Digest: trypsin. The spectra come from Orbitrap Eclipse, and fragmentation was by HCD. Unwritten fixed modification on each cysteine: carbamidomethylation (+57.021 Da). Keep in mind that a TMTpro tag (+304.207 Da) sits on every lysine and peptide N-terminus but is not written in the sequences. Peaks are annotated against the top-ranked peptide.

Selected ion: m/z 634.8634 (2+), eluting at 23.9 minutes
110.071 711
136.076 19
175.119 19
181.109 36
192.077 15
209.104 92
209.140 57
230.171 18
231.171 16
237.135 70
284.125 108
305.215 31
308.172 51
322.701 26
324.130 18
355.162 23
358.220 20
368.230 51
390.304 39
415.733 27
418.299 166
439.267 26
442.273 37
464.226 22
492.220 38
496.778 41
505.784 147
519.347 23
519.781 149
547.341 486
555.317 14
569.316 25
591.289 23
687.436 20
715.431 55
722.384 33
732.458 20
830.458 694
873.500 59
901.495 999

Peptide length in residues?
Its length is 9 residues.

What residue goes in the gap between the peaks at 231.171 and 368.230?
A residue mass of 137.059, that of histidine (H), matches the observed gap of 137.059.

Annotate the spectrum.
b6 = 901.50, immonium H = 110.07, b5 = 830.46, b2 = 547.34, b1 = 418.30, b7++ = 519.78, internal-PAD = 284.13, internal-AH = 209.10, internal-HV = 237.14, a6 = 873.50, internal-HV-CO = 209.14, b4 = 715.43, y3 = 368.23, internal-AHV = 308.17, a1 = 390.30, internal-PADAH = 492.22, internal-AH-CO = 181.11, y7 = 722.38, intact tag = 305.22, y4 = 439.27, b8++ = 569.32, internal-PADA = 355.16, a2 = 519.35, internal-PADAHV = 591.29, a4 = 687.44, internal-DAH = 324.13, y2 = 231.17

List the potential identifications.
IEPADAHVL [0.99]